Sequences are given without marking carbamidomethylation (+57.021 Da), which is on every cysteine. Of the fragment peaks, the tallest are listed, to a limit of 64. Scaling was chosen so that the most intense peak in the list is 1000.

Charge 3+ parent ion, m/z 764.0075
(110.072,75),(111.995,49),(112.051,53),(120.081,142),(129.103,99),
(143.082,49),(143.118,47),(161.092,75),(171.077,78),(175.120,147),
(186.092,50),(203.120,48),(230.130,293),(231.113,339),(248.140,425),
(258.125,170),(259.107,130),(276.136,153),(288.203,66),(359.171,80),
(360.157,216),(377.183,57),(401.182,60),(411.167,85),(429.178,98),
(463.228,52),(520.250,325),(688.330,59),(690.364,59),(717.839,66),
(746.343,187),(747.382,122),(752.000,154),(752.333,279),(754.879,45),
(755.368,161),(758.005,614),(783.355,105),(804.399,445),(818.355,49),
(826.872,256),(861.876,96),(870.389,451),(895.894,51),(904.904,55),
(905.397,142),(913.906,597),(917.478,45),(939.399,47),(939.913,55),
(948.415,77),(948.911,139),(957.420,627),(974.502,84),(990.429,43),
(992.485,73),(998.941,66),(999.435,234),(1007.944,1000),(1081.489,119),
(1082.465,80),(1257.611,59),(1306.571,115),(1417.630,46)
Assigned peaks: Imm-F at 120.081 | y_1+ at 175.120 | a_2+ at 248.140 | b_2-H2O+ at 258.125 | b_2-NH3+ at 259.107 | b_2+ at 276.136 | b_3-H2O+ at 359.171 | b_3-NH3+ at 360.157 | b_3+ at 377.183 | y_5+ at 463.228 | y_6+ at 520.250 | y_8+ at 690.364 | y_16++ at 717.839 | y_9+ at 747.382 | prec-H2O+++ at 758.005 | y_17++ at 783.355 | y_10+ at 804.399 | y_18-NH3++ at 818.355 | y_18++ at 826.872 | y_19-NH3++ at 861.876 | y_19++ at 870.389 | y_20-H2O++ at 904.904 | b_19-H2O++ at 905.397 | y_20++ at 913.906 | y_11+ at 917.478 | y_21-H2O++ at 948.415 | y_21-NH3++ at 948.911 | y_21++ at 957.420 | y_12+ at 974.502 | y_22-H2O++ at 998.941 | y_22-NH3++ at 999.435 | y_22++ at 1007.944 | y_23++ at 1081.489 | y_15+ at 1306.571 | y_16-NH3+ at 1417.630
Candidates:
#1 QFTSSSSMKGS[Formyl]CGIGGGIGGGSSR | fairly high
Modifications: formylation on S11
Calculated monoisotopic mass: 2289.0114 Da
Precursor error: -4.7 ppm
Intensity explained: 72%
Bonds covered: 17 of 23
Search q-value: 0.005
Order not fixed by the main ion series: G10-C12, G17-I18, G20-S23

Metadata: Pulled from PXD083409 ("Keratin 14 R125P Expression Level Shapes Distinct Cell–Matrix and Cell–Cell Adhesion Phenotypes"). Biological source: Homo sapiens. Sample details: material: integrin adhesion complexes from keratinocytes; time: 72 h culture; extract: DTBP-crosslinked integrin adhesion complex isolation, in-gel trypsin digestion. Digestion protease: trypsin. Spectra from Q Exactive HF.